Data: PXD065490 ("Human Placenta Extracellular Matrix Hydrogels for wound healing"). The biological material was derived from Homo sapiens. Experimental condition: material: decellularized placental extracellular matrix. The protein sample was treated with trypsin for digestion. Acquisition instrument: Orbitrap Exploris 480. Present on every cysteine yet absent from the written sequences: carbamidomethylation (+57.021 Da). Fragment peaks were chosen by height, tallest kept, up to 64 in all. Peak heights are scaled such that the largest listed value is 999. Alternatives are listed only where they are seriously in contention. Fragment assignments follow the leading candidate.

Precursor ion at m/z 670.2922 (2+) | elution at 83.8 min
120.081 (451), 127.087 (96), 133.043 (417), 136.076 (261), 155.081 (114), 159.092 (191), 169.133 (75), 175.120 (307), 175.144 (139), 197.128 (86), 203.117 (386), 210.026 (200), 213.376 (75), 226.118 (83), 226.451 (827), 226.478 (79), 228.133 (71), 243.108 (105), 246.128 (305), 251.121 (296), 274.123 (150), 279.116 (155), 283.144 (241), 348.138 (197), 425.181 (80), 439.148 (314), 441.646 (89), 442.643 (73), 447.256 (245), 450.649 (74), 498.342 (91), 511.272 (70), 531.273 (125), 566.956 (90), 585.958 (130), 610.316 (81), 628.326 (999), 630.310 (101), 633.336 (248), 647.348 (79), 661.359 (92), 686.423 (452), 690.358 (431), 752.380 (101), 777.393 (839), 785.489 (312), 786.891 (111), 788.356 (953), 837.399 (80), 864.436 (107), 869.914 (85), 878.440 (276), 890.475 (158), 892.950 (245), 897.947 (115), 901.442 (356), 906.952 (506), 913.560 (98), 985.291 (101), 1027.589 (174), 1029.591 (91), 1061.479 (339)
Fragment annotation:
175.120,y1
531.273,y5
628.326,y6
788.356,y7
901.442,y8
1061.479,y9
279.116,b2
439.148,b3
251.121,a2
120.081,F immonium
133.043,C(cam) immonium
Match: FMCICPPGMAR
P(correct): 99%
Could also be: none
Modifications: only the fixed ones
Molecular formula: C56H90N16O14S4
Calculated mass: 1338.5705 Da
Precursor mass error: -0.5 ppm
Intensity explained: 33%
Protein's organism: Homo sapiens
Neutral mass: 1338.570 Da
Specificity: one end was not made by the enzyme
Order not shown by the fragments: F1-M2, P7-A10